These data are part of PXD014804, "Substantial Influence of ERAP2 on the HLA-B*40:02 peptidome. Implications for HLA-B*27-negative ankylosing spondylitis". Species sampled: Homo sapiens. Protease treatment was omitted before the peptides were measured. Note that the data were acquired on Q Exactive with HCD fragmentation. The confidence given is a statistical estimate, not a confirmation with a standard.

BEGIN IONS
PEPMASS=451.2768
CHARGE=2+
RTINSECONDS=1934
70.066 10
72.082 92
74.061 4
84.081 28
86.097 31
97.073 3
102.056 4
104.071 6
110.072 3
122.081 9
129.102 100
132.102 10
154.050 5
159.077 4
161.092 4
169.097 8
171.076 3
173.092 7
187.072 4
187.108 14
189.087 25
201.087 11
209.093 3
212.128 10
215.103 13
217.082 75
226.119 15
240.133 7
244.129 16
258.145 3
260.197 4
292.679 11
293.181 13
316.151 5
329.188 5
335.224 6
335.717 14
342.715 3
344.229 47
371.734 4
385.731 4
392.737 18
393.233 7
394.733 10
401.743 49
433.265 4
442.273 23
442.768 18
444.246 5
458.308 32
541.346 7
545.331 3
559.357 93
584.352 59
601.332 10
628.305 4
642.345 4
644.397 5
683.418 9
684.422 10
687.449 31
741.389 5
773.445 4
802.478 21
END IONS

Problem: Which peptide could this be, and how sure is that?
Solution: VDKTGRIL
P(correct): 90%

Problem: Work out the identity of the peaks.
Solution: V immonium = 72.082 | T immonium = 74.061 | K-NH3 immonium = 84.081 | L/I immonium = 86.097 | y1 = 132.102 | internal-TG = 159.077 | a2 = 187.108 | b2 = 215.103 | internal-DK = 244.129 | b6++ = 329.188 | y6-H2O++ = 335.224 | y6-NH3++ = 335.717 | y6++ = 344.229 | b7++ = 385.731 | y7-H2O++ = 392.737 | y7-NH3++ = 393.233 | y7++ = 401.743 | precursor-H2O++ = 442.273 | precursor-NH3++ = 442.768 | b4 = 444.246 | y4 = 458.308 | y5-H2O = 541.346 | y5 = 559.357 | y6 = 687.449 | y7 = 802.478

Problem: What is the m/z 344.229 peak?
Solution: The signal at m/z 344.229 is annotated y6++: the last 6 residues (KTGRIL), charge 2+.

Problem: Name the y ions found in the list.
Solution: y1, y4, y5, y6 and y7.